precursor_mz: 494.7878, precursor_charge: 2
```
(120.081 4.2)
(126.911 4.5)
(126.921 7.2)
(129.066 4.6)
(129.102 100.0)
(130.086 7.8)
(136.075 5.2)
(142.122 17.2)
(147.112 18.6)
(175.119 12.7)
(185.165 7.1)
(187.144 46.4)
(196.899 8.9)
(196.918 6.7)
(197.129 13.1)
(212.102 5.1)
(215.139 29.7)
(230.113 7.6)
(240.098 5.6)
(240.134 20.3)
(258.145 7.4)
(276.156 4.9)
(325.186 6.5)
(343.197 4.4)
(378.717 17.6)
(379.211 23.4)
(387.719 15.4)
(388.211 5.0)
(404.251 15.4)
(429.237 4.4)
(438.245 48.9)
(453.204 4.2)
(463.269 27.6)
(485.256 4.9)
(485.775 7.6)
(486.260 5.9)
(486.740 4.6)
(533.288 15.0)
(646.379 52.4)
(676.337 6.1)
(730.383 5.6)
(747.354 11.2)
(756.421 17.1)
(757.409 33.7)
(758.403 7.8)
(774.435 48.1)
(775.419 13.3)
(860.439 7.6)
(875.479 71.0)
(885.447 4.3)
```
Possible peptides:
* ITQLEKEK [high]
Mods: none; Chemical formula: C43H77N11O15; Calculated mass: 987.5601 Da; Precursor mass error: +1.0 ppm; Bond coverage: 7 of 7; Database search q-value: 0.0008; Measured neutral mass: 987.561 Da
Annotated peaks: 129.102 = y1-H2O, 130.086 = y1-NH3, 147.112 = y1, 187.144 = a2, 197.129 = b2-H2O, 212.102 = int TQ-H2O, 215.139 = b2, 230.113 = int TQ, 258.145 = y2-H2O, 276.156 = y2, 325.186 = b3-H2O, 343.197 = b3, 378.717 = y6-H2O++, 379.211 = y6-NH3++, 387.719 = y6++, 404.251 = y3, 429.237 = y7-H2O++, 438.245 = y7++, 485.775 = p-H2O++, 533.288 = y4, 646.379 = y5, 756.421 = y6-H2O, 757.409 = y6-NH3, 774.435 = y6, 875.479 = y7

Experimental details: The proteins had been digested by trypsin. Fragmentation type: HCD.